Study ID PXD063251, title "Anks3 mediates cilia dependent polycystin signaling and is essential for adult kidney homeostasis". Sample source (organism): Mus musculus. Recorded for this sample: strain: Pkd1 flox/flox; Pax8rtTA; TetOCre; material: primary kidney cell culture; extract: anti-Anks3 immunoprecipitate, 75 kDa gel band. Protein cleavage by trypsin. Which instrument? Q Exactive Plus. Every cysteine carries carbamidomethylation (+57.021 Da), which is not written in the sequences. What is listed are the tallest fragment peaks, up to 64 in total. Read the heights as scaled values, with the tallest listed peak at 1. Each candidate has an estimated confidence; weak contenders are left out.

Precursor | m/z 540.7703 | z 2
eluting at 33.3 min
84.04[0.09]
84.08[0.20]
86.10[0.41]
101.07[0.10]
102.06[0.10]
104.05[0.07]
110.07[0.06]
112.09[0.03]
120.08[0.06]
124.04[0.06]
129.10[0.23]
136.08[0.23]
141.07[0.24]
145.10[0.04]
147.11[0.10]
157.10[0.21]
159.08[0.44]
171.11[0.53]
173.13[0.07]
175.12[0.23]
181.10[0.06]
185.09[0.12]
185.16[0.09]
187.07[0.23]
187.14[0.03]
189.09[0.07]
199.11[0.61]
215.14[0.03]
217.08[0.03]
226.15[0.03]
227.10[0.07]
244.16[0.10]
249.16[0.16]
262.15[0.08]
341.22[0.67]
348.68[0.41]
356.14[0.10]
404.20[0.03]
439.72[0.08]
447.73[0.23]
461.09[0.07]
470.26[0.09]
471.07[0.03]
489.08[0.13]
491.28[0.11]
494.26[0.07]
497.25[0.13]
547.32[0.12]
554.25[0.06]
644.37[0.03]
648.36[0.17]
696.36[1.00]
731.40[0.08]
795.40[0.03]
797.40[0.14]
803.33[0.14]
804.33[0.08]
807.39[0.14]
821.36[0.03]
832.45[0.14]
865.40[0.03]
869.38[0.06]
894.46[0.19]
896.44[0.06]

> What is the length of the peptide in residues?
It contains 10 residues.

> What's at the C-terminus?
The residue is lysine (K).

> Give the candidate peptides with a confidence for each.
GEPTPEEPPK
Est. probability: 90%

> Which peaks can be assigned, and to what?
[(84.04, "imm. E-H2O"), (84.08, "imm. K-NH3"), (102.06, "imm. E"), (129.10, "y1-H2O+"), (147.11, "y1+"), (159.08, "a2+"), (187.07, "b2+"), (226.15, "y2-H2O+"), (244.16, "y2+"), (341.22, "y3+"), (348.68, "y6++"), (356.14, "internal PEE"), (447.73, "y8++"), (470.26, "y4+"), (554.25, "internal PTPEE"), (696.36, "y6+"), (797.40, "y7+"), (894.46, "y8+")]

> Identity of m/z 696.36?
Ion y6+ is the peak at m/z 696.36: the last 6 residues (PEEPPK), charge 1+.

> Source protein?
Tumor necrosis factor alpha-induced protein 3 (Tnfaip3, Q60769), residues 735 to 744.